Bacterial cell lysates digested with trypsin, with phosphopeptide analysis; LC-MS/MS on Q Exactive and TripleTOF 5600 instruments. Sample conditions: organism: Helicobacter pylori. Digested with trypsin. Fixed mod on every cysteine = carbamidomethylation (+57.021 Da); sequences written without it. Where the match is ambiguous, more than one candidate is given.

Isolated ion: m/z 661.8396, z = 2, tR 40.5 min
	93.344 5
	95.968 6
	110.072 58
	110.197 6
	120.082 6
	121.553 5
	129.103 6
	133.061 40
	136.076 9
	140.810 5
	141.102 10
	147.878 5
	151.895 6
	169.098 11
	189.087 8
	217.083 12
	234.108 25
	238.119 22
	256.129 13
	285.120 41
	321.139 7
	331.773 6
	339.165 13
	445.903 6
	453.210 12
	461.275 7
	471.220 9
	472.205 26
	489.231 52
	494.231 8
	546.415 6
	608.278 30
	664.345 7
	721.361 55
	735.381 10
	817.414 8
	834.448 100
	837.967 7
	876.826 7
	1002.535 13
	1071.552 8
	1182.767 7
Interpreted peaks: 133.061 = y_1; 234.108 = y_2; 321.139 = y_3; 489.231 = y_5; 494.231 = b_5; 608.278 = b_6; 721.361 = b_7; 834.448 = b_8; 1002.535 = b_10; 217.083 = y_2-NH3; 471.220 = y_5-H2O; 472.205 = y_5-NH3; 339.165 = b_4-H2O; 817.414 = b_8-NH3; 1071.552 = b_11-H2O; 141.102 = int PA-CO; 169.098 = int PA; 189.087 = int ST; 238.119 = int PAS-H2O; 256.129 = int PAS; 110.072 = imm H
First choice: VAGEHNILPASTN
Est. probability: 99%
PTMs: none; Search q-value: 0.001; Protein: Urease subunit beta (ureB, P69996); Location: 289-301; Protein's organism: Helicobacter pylori; Termini: one end was not made by the enzyme; Order not fixed by the main ion series: V1-H5, P9-A10